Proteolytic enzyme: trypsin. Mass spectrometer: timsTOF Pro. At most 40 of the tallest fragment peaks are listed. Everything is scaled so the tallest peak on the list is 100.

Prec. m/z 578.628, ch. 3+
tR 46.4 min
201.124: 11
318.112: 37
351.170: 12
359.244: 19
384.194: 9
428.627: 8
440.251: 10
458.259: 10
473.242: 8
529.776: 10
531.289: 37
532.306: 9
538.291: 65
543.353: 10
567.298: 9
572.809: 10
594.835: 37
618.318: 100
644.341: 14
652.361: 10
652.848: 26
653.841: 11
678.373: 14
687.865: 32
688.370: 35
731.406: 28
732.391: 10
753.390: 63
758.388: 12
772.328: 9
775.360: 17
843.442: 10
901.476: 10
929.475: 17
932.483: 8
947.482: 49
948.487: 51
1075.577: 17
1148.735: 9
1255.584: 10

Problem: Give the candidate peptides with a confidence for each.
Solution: DLMADLKSELSGDLAR
ID confidence: 0.99

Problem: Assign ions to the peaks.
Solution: 618.318 [y6] | 538.291 [y10^2] | 753.390 [y14^2] | 948.487 [y9 isotope] | 947.482 [y9] | 531.289 [y5] | 594.835 [y11^2] | 318.112 [internal MAD] | 688.370 [y13^2 isotope] | 687.865 [y13^2] | 731.406 [y7] | 359.244 [y3] | 1075.577 [y10] | 929.475 [y9-H2O] | 201.124 [a2] | 458.259 [internal LKSE] | 529.776 [y10-NH3^2]

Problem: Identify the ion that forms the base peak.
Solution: The peak at m/z 618.318 is y6: the last 6 residues (SGDLAR), charge 1+.

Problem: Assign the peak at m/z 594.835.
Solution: For m/z 594.835, the assignment is y11^2: the last 11 residues (LKSELSGDLAR), charge 2+.

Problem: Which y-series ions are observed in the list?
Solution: y3, y5, y6, y7, y9, y10, y11, y13 and y14.